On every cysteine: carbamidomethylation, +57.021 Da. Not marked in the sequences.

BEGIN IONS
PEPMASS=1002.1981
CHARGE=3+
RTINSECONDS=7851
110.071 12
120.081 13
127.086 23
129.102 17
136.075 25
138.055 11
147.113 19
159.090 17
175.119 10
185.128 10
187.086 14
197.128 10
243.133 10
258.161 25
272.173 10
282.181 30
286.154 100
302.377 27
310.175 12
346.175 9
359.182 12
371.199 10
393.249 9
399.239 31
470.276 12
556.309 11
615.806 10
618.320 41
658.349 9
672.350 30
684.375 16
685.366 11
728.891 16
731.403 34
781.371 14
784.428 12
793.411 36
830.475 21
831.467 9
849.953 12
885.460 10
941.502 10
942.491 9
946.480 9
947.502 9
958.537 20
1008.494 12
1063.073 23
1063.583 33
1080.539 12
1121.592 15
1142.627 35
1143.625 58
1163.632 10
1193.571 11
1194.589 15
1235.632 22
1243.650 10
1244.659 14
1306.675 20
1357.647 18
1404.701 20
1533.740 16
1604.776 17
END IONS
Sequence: (pyro)-QKHPEKEIEQLIELANYQVLSQQQK
Assignment confidence: 99%
Mods: cyclisation to pyroglutamate on the N-terminus; Calculated monoisotopic mass: 3003.5665 Da; Mass error: +2.0 ppm; Explained intensity: 31%; Bond coverage: 11 of 24; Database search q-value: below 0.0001; Order taken from the database: Q1-Q10, V19-L20, S21-Q24
Peaks accounted for:
110.071  imm H
129.102  y1-H2O
136.075  imm Y
147.113  y1
359.182  b3-H2O
615.806  b10²⁺
618.320  y5
672.350  b11²⁺
728.891  b12²⁺
793.411  b13²⁺
830.475  y7
831.467  y7 iso1
849.953  b14²⁺
885.460  b15²⁺
941.502  y8-NH3
942.491  b16²⁺
958.537  y8
1121.592  y9
1235.632  y10
1306.675  y11
Another precursor seems to contribute: VWLAECTPVYVQYFVK, charge 2, m/z 1001.51; its peaks: b2 286.154, y3 393.249, b3 399.239, b4 470.276, y4 556.309, y5 684.375, y9 1142.627

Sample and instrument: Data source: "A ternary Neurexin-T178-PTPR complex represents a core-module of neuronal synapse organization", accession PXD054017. Species listed for the study: Mus musculus and Rattus norvegicus. The sample: material: brain membrane fraction; treatment: none (input membranes); method: Q Exactive HF-X, HCD top25. Cleaved with trypsin. Ion dissociation was performed by HCD.